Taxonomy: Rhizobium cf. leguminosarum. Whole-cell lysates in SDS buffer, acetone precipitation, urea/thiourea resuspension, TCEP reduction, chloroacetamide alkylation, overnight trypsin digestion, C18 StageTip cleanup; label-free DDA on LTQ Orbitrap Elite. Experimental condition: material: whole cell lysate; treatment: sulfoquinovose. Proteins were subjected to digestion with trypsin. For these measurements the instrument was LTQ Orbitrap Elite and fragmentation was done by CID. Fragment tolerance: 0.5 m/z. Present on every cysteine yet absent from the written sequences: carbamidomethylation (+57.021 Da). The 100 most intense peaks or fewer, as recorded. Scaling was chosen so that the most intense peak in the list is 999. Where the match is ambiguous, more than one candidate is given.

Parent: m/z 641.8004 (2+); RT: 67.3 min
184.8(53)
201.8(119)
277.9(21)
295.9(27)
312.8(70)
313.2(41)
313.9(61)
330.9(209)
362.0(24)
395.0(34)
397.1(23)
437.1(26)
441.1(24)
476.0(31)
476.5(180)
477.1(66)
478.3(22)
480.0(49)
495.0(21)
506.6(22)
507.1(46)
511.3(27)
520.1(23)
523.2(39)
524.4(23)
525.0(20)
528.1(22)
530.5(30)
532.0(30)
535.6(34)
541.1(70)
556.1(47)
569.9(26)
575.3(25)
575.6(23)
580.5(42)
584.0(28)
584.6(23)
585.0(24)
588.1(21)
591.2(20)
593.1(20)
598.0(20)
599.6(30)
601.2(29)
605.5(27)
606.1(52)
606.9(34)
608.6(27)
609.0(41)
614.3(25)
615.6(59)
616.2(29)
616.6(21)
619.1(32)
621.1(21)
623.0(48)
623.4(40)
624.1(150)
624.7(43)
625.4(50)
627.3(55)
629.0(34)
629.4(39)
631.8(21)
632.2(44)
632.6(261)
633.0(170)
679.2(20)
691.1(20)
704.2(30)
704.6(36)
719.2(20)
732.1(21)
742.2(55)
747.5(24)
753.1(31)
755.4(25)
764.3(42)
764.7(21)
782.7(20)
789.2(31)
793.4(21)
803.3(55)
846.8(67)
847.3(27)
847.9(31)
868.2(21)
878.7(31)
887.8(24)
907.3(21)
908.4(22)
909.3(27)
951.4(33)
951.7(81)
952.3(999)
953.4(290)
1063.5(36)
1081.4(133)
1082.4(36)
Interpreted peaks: b2 = 201.8; b3 = 330.9; y8(2+) = 476.5; y4 = 480.0; b5-H2O = 523.2; b5 = 541.1; parent-H2O(2+) = 632.6; y6 = 742.2; b7 = 803.3; y8 = 952.3; y8 M+1 = 953.4; y9 = 1081.4; y9 M+1 = 1082.4
Proposed sequence: NSEPLDFDFAK [99%]
Modifications: none
Calculated mass: 1281.5877 Da
Mass error: -1.2 ppm
Matched intensity: 45%
Bond coverage: 4 of 10
Order not shown by the fragments: N1-S2, P4-L5, D6-F7, D8-K11